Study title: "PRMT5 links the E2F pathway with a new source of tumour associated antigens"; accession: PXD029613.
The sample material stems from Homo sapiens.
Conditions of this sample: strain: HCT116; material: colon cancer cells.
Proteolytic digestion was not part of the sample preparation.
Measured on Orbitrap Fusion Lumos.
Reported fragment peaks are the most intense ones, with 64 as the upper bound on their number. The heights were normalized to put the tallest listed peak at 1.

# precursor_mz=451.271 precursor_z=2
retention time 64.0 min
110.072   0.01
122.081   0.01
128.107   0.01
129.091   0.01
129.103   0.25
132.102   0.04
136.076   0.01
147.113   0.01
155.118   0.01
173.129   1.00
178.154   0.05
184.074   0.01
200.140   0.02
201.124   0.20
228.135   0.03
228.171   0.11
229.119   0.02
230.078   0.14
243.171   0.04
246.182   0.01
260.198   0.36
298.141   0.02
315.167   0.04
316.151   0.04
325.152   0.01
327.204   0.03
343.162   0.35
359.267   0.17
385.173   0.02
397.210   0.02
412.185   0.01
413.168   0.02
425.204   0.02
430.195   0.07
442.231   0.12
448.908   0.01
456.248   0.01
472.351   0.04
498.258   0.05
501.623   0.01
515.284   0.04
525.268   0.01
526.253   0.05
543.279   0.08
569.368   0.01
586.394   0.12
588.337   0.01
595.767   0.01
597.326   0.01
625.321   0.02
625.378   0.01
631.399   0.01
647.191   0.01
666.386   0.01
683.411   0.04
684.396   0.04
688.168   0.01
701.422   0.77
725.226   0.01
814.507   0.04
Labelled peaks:
132.102 → y1
260.198 → y2
359.267 → y3
472.351 → y4
586.394 → y5
701.422 → y6
814.507 → y7
201.124 → b2
316.151 → b3
430.195 → b4
543.279 → b5
243.171 → y2-NH3
569.368 → y5-NH3
683.411 → y6-H2O
684.396 → y6-NH3
298.141 → b3-H2O
412.185 → b4-H2O
413.168 → b4-NH3
525.268 → b5-H2O
526.253 → b5-NH3
625.321 → b6-NH3
173.129 → a2
515.284 → a5
200.140 → internal-NI-CO
228.135 → internal-NI
228.171 → internal-VK
229.119 → internal-LD
230.078 → internal-DN
327.204 → internal-NIV
343.162 → internal-LDN
442.231 → internal-DNIV
456.248 → internal-LDNI
Peptide candidates: {"SLDNIVKL": "99%"}
PTMs: none; Calculated monoisotopic mass: 900.5280 Da; Share of listed intensity explained: 85%; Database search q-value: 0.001; Observed mass: 900.527 Da; Order not shown by the fragments: none